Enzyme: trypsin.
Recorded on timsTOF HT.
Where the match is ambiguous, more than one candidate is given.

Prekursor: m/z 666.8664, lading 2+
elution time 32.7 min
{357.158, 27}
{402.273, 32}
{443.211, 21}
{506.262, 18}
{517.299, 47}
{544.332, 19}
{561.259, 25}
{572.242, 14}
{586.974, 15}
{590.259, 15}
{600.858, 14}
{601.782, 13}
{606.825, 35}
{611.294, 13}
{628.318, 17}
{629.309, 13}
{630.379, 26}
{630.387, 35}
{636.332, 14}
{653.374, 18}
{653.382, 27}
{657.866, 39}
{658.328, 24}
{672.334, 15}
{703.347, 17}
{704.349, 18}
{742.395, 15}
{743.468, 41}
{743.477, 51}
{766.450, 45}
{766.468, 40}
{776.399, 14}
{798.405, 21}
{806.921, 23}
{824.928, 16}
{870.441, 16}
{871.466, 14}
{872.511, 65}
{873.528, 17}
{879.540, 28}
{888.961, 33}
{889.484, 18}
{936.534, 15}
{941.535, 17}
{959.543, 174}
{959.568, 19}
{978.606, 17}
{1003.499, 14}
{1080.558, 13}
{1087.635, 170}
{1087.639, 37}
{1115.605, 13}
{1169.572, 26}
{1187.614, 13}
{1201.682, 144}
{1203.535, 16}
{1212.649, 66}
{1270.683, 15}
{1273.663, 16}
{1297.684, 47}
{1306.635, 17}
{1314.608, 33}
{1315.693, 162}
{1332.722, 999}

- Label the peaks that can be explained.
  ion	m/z
y_4+	402.273
y_5+ +D	517.299
y_6+ +I	630.379
y_7+ +L	743.468
y_8+ +E	872.511
y_9+ +S	959.543
y_10+ +K	1087.635
y_11+ +N	1201.682
b_5+	590.259
b_6+ +L	703.347
y_9-H2O+	941.535
b_3-NH3+	357.158
b_4-H2O+	443.211
p-H2O++	657.866
p+	1332.722

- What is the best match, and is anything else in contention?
  MNKSELIDAIAK [very strong]

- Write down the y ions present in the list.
  y4, y5, y6, y7, y8, y9, y10 and y11.

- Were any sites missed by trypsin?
  The peptide has 1, after K3.

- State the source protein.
  HU family DNA-binding protein (D1631_06595, A0A3M7L9K9), residues 1 to 12.

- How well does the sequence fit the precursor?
  Theoretical m/z = 666.8632, thus error = +4.8 ppm.